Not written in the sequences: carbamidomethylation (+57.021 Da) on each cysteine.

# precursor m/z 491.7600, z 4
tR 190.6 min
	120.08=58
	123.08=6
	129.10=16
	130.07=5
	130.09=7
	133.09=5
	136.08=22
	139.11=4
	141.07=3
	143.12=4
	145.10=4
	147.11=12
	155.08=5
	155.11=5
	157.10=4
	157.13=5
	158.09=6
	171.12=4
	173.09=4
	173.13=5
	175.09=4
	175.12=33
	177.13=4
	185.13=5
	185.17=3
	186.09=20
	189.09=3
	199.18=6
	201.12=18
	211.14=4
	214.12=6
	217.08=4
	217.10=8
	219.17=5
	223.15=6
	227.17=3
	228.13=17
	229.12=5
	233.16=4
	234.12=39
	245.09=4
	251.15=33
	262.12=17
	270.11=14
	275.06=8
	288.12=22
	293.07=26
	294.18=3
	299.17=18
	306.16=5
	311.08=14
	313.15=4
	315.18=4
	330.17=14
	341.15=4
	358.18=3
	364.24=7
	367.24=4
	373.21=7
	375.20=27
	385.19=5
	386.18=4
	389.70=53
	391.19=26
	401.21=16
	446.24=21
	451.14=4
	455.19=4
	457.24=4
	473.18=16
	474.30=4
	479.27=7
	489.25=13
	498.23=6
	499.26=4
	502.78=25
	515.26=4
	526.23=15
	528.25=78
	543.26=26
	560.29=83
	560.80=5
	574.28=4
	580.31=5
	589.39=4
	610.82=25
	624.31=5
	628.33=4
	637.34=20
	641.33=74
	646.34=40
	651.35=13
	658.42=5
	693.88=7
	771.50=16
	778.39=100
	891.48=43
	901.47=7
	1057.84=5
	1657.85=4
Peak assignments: 175.12 is y(1), 391.19 is y(3), 528.25 is y(4), 641.33 is y(5), 778.39 is y(6), 389.70 is y(6)++, 891.48 is y(7), 446.24 is y(7)++, 502.78 is y(8)++, 610.82 is y(10)++, 646.34 is y(11)++, 262.12 is b(2), 375.20 is b(3), 489.25 is b(4), 560.29 is b(5), 158.09 is y(1)-NH3, 624.31 is y(5)-NH3, 637.34 is y(11)-H2O++, 693.88 is y(12)-H2O++, 245.09 is b(2)-NH3, 358.18 is b(3)-NH3, 543.26 is b(5)-NH3, 234.12 is a(2), 145.10 is int AT-CO, 155.08 is int AT-H2O, 157.13 is int AI-CO, 173.09 is int AT, 185.13 is int AI, 186.09 is int NA, 189.09 is int TD-CO, 199.18 is int II-CO, 201.12 is int DI-CO, 217.08 is int TD, 223.15 is int IH-CO, 227.17 is int II, 228.13 is int LN, 229.12 is int DI, 251.15 is int IH, 270.11 is int ATD-H2O, 288.12 is int ATD, 299.17 is int LNA, 330.17 is int TDI, 364.24 is int IIH, 120.08 is imm. F
Top hit: NFLNAIATDIIHLHSQ[Deamidated]R [fairly confident]
Mods: deamidation on Q16; Chemical formula: C87H138N26O26; Source protein: ATP-binding cassette sub-family F member 3 (ABCF3, Q9NUQ8); Organism: Homo sapiens; Order not fixed by the main ion series: N1-F2, T8-D9, S15-Q16

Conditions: Sample origin: Homo sapiens. Conditions of this sample: run type: fraction series; strain: HEK293; material: cells; dose: 250 µg peptide; fraction: 06. Digestion was done with trypsin. MS/MS fragmentation: HCD.